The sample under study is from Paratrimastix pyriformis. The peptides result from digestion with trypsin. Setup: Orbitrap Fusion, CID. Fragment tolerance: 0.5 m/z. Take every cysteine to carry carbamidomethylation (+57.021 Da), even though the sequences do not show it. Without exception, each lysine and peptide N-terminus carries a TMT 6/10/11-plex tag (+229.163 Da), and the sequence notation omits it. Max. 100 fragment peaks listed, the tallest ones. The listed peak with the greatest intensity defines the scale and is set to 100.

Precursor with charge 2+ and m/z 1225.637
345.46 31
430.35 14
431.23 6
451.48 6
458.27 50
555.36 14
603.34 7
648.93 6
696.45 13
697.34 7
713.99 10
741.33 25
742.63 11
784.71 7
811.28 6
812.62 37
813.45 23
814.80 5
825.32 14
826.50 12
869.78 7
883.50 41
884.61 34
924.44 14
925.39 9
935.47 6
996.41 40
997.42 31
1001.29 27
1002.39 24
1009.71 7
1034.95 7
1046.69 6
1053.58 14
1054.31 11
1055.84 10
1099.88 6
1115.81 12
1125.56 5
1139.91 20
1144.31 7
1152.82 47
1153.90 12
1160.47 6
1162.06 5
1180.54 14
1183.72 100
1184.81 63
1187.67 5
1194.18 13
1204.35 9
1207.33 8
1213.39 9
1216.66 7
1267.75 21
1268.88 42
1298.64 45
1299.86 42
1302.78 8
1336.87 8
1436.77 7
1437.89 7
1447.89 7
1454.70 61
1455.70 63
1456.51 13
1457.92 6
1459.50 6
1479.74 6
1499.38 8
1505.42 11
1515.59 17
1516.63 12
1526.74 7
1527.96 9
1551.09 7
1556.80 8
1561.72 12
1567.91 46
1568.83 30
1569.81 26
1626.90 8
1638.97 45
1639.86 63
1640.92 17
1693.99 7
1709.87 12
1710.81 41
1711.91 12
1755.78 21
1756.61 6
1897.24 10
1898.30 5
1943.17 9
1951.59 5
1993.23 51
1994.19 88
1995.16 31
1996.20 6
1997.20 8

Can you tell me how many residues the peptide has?
It contains 20 residues.

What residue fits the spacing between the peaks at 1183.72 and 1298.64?
Delta = 114.92; match: aspartate (D) (residue mass 115.03).

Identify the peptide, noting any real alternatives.
* DLPWAALGVDCVVESTGIYR - 99%

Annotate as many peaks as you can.
y3 +IYR at 451.48, y6 +STG at 696.45, y7 +E at 825.32, y8 +V at 924.44, y10 +CV at 1183.72, y11 +D at 1298.64, y13 +GV at 1454.70, y14 +L at 1567.91, y15 +A at 1638.97, y16 +A at 1709.87, y18 +PW at 1993.23, b1 +D at 345.46, b2 +L at 458.27, b3 +P at 555.36, b4 +W at 741.33, b5 +A at 812.62, b6 +A at 883.50, b8 +LG at 1053.58, b9 +V at 1152.82, b10 +D at 1267.75, b12 +CV at 1526.74, b16 at 1943.17, y13-18 at 1436.77, a2 at 430.35, p-18^2 at 1216.66, y6 13C at 697.34, b5 13C at 813.45, y8 13C at 925.39, b9 13C at 1153.90, y10 13C at 1184.81, y13 13C at 1455.70, y14 13C at 1568.83

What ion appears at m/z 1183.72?
The m/z 1183.72 peak is y10, meaning the last 10 residues (CVVESTGIYR), charge 1+.